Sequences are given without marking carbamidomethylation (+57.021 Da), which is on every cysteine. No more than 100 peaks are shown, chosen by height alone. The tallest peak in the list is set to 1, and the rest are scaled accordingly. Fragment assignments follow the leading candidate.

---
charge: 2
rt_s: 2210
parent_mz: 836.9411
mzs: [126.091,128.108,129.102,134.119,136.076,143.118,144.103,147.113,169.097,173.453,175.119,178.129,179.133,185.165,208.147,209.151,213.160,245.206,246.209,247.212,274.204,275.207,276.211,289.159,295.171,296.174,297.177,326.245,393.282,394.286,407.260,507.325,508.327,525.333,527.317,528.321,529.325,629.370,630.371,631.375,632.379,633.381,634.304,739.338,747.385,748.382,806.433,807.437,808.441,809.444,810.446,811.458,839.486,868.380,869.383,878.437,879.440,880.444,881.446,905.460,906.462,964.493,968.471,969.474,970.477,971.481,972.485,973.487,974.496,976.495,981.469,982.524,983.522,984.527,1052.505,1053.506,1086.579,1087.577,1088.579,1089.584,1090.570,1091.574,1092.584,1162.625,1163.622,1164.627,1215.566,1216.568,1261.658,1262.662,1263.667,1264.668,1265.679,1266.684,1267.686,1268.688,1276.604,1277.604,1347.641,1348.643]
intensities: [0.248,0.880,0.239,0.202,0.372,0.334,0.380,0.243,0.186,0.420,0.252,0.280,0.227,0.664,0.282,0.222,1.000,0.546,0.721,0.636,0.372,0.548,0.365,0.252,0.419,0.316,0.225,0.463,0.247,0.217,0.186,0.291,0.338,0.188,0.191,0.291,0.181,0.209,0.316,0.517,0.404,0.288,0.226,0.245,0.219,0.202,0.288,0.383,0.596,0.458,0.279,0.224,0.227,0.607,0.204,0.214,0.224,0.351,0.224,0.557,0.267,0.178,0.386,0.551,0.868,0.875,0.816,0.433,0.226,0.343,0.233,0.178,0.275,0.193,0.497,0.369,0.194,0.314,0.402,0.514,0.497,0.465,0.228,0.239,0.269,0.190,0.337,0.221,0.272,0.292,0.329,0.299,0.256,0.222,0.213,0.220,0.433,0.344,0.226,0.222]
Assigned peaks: b2+ (213.16) | a2+ (185.17) | y9+ (905.46) | b3+ (326.25) | y13+ (1276.60) | b9-H2O+ (807.44) | y13+ isotope (1277.60) | y10+ (976.50) | y9+ isotope (906.46) | y1+ (147.11) | y1-H2O+ (129.10) | y6+ (634.30) | y14+ (1347.64) | y14+ isotope (1348.64) | y7+ (747.39) | y7+ isotope (748.38)
Candidate peptides: {"VLLAGENAGTLTEEGAK": "almost certain"}
Formula: C71H121N19O27
Error: -0.2 ppm
Matched intensity: 17%

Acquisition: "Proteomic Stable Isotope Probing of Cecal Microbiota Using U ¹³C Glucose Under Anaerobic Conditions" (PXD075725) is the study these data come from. Sample details: organism: mouse cecal microbiota; treatment: 100% U-13C glucose labelling; medium: deoxygenated M9 medium with 0.3 g/L sodium thioglycolate; setting: anaerobic incubation. Protease used: trypsin. Instrument: Orbitrap Fusion Lumos; fragmentation: HCD.